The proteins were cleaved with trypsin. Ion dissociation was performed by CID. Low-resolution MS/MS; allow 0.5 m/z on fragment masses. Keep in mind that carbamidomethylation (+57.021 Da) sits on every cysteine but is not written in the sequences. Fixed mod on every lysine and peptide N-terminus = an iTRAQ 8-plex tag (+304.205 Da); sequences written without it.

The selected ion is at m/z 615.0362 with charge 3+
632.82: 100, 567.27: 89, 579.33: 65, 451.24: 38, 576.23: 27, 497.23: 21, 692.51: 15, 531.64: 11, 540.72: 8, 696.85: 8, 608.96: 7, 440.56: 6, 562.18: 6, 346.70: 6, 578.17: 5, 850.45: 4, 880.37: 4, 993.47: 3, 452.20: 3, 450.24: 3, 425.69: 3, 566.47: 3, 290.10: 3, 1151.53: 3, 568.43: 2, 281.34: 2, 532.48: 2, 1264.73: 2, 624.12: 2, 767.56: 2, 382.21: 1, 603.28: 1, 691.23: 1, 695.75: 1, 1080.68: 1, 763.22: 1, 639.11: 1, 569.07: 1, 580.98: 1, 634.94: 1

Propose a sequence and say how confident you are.
NSFNILSAIQK
Posterior probability: 0.99

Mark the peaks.
ion	m/z
b9++	632.82
b8-H2O++	567.27
y2+	579.33
y1+	451.24
b8++	576.23
b6++	497.23
y3+	692.51
b7-H2O++	531.64
b7++	540.72
b10++	696.85
parent-H2O+++	608.96
b5++	440.56
y2-NH3+	562.18
y3++	346.70
y5+	850.45
b5+	880.37
b6+	993.47
y1+ iso1	452.20
y5++	425.69
y2++	290.10
b8+	1151.53
b9+	1264.73

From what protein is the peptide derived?
ATP-dependent RNA helicase DBP5 (DBP5, P20449), residues 444 to 454.